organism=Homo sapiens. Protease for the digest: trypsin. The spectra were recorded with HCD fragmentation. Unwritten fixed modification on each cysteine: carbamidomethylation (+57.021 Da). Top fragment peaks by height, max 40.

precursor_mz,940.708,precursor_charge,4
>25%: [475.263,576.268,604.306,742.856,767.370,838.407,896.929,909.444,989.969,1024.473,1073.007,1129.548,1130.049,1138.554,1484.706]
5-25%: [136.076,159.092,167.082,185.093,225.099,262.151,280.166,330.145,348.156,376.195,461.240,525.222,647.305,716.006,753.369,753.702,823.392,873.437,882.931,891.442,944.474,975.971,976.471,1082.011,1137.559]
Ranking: {"SHWNPEPEFHLISAFWPSLPSYLDAAYEVNSR": "99%"}
Mods: none
Marked peaks: Y immonium 136.076 | W immonium 159.092 | int. PS-H2O 167.082 | int. PS 185.093 | b2 225.099 | y2 262.151 | int. PSY-H2O 330.145 | int. PSY 348.156 | y3 376.195 | int. LPSY 461.240 | y4 475.263 | b4 525.222 | int. PSYLD 576.268 | y5 604.306 | int. PSYLDA 647.305 | y13(2+) 742.856 | y6 767.370 | b14(2+) 823.392 | y7 838.407 | y16-NH3(2+) 882.931 | y16(2+) 891.442 | b15(2+) 896.929 | y8 909.444 | y17-NH3(2+) 975.971 | y17-NH3(2+) 13C 976.471 | b16(2+) 989.969 | y9 1024.473 | b18-H2O(2+) 1073.007 | b18(2+) 1082.011 | b19-H2O(2+) 1129.548 | b19-NH3(2+) 1130.049 | y10 1137.559 | b19(2+) 1138.554 | y13 1484.706